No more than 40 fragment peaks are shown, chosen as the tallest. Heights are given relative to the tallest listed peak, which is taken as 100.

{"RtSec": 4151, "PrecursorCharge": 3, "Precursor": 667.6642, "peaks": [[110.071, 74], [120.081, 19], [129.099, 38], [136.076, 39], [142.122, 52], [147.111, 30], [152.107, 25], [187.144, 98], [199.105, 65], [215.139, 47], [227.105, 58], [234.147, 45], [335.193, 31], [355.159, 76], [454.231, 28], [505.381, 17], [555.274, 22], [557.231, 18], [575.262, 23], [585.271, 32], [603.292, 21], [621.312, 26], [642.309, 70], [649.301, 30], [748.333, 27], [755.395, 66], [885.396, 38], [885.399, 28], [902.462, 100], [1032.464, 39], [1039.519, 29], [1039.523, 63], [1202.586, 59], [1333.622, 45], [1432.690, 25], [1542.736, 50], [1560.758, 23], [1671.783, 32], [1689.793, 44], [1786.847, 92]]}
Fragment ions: y1 = 147.111; y2 = 234.147; y3 = 335.193; y5 = 555.274; y6 = 642.309; y7 = 755.395; y8 = 902.462; y9 = 1039.519; y10 = 1202.586; y11 = 1333.622; y12 = 1432.690; y13 = 1560.758; y14 = 1689.793; y15 = 1786.847; b2 = 215.139; y13-H2O = 1542.736; y14-H2O = 1671.783; a2 = 187.144; int. PEQ = 355.159; int. PEQV = 454.231; int. PEQVM = 585.271; int. PEQVMY = 748.333; H immonium = 110.071; F immonium = 120.081; Y immonium = 136.076
Peptide call: LTPEQVMYHFISGYTSK (99%)
Precursor error: -0.3 ppm
Matched intensity: 69%
Bonds covered: 14 of 16
Observed mass: 1999.971 Da
Stretches of unproven order: L1-T2, G13-Y14

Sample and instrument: The protease here was trypsin.